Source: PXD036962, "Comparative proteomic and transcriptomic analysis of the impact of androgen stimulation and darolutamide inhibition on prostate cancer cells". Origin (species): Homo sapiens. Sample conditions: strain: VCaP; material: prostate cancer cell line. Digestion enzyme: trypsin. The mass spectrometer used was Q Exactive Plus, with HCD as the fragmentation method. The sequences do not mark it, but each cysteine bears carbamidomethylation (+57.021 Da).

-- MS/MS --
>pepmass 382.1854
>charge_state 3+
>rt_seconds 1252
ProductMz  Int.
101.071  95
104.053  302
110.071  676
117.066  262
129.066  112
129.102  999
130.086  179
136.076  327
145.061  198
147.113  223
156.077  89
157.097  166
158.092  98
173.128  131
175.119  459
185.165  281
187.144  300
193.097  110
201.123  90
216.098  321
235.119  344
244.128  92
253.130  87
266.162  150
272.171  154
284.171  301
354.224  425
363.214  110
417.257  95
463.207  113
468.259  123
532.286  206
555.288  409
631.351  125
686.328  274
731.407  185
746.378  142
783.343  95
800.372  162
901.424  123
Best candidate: SGVTNMSSPHK
Match probability: 99%
Modified residues: none | Elemental formula: C46H77N15O17S | Theoretical neutral mass: 1143.5343 Da | Explained intensity: 51% | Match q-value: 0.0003 | Source protein: TBC1 domain family member 13 (TBC1D13, Q9NVG8) | Location: 177-187
Fragment assignments: immonium M (104.053), immonium H (110.071), a_2 (117.066), y_1-H2O (129.102), y_1-NH3 (130.086), b_2 (145.061), y_1 (147.113), b_3 (244.128), y_2-H2O (266.162), y_2 (284.171), y_3-H2O (363.214), y_4 (468.259), y_5 (555.288), y_6 (686.328), y_7-NH3 (783.343), y_7 (800.372), y_8 (901.424)